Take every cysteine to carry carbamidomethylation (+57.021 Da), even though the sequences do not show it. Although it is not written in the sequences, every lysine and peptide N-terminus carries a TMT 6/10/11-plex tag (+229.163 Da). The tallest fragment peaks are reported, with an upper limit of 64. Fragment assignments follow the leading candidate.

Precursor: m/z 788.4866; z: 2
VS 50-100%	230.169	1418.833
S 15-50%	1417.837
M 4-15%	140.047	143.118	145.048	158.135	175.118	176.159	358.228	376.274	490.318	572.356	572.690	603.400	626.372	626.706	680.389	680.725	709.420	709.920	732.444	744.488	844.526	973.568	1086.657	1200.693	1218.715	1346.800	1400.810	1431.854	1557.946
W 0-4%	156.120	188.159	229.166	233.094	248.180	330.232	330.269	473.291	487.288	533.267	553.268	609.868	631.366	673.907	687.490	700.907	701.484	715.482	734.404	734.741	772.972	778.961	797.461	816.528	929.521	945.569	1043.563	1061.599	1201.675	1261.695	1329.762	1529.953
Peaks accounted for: 376.27 y1; 490.32 y2; 603.40 y3; 732.44 y4; 609.87 y6 2+; 358.23 b1; 715.48 b2; 844.53 b3; 973.57 b4; 487.29 b4 2+; 1086.66 b5; 1200.69 b6; 473.29 y2-NH3; 330.23 a1; 687.49 a2; 816.53 a3; 945.57 a4; 230.17 cleaved tag
Proposed sequence: QKEEINK
ID confidence: likely, 70%
Alternative assignments: QKEELNK - long shot, 30%
I/L variants: identical fragment masses.
Measured neutral mass: 1574.959 Da

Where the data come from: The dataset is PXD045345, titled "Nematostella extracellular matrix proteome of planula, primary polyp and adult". Organism: Nematostella vectensis. The sample: material: decellularized mesoglea (extracellular matrix). Enzyme used for proteolysis: trypsin. MS/MS acquired on Q Exactive.